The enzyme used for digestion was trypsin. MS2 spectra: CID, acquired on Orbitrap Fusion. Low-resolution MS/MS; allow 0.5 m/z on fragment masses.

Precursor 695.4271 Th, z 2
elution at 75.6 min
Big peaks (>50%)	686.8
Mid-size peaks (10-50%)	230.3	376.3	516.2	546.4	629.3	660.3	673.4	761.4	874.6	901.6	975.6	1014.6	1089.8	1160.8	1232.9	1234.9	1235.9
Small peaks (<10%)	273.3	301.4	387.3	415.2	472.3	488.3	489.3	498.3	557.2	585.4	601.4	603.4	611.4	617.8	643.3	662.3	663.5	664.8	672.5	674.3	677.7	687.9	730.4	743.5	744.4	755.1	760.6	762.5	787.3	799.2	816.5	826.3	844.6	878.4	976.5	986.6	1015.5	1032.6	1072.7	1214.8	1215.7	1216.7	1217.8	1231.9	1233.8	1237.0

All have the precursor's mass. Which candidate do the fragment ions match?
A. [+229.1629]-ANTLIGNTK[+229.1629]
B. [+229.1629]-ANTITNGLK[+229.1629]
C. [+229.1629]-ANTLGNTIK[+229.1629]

[+229.1629]-ANTITNGLK[+229.1629], labeled B.

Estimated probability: 0.99
Peak assignments: y1 at 376.3, y2 at 489.3, y3 at 546.4, y4 at 660.3, y5 at 761.4, y6 at 874.6, y7 at 975.6, y8 at 1089.8, b1 at 301.4, b2 at 415.2, b3 at 516.2, b4 at 629.3, b5 at 730.4, b6 at 844.6, b7 at 901.6, b8 at 1014.6, y2-NH3 at 472.3, y5-H2O at 743.5, y8-NH3 at 1072.7, b3-H2O at 498.3, b4-H2O at 611.4, a1 at 273.3, a2 at 387.3, a4 at 601.4, a6 at 816.5, a8 at 986.6, prec-H2O++ at 686.8, y5 13C at 762.5, y7 13C at 976.5, b8 13C at 1015.5